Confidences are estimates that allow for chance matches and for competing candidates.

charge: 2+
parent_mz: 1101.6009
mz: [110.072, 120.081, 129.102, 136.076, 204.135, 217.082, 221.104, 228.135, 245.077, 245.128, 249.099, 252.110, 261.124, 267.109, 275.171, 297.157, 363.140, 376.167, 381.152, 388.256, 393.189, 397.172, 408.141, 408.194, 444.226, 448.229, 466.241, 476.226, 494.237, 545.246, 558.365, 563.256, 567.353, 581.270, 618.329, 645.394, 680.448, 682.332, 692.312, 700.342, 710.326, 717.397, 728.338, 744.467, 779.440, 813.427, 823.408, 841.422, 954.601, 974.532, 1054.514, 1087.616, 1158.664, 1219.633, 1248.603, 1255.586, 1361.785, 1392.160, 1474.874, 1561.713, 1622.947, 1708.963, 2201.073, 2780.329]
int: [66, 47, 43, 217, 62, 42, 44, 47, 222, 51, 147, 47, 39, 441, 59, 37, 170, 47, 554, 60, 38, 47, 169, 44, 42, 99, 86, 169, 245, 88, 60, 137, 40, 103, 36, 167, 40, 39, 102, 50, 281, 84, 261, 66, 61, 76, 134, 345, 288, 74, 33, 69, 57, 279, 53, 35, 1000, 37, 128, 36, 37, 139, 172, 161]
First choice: EHNISFIPYFPLVSGLLAGK (confidence 0.99)
Calculated mass: 2201.1885 Da; Error: -0.6 ppm; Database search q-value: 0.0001; Protein match: Aldo-keto reductase IolS (iolS, P46336); Location: 195-214; Organism: Bacillus subtilis; Neutral mass: 2201.187 Da; Order not shown by the fragments: E1-H2, P8-F10, P11-L12, G15-L16, G19-K20
Fragment assignments:
mz,ion
110.072,imm H
120.081,imm F
129.102,y1-H2O
136.076,imm Y
204.135,y2
228.135,internal NI
245.128,internal FP
249.099,b2-H2O
252.110,internal HN
261.124,internal PY
267.109,b2
275.171,y3
363.140,b3-H2O
381.152,b3
388.256,y4
408.194,internal PYF
466.241,a4
476.226,b4-H2O
494.237,b4
558.365,y6
563.256,b5-H2O
567.353,internal PLVSGL
581.270,b5
618.329,internal PYFPL
645.394,y7
700.342,a6
710.326,b6-H2O
717.397,internal PYFPLV
728.338,b6
744.467,y8
813.427,a7
823.408,b7-H2O
841.422,b7
954.601,y10
1248.603,b10
1361.785,y13
1474.874,y14
1708.963,y16

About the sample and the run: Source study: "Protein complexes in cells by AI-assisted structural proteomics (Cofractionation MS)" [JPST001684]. Sampled organism(s): Bacillus subtilis subsp. subtilis str. 168. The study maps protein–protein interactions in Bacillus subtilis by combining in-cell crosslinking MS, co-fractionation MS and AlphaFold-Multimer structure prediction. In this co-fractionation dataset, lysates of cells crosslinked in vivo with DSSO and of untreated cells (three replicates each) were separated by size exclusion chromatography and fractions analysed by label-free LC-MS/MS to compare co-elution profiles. Sample details: strain: 168. Digestion protease: trypsin. MS used: Q Exactive.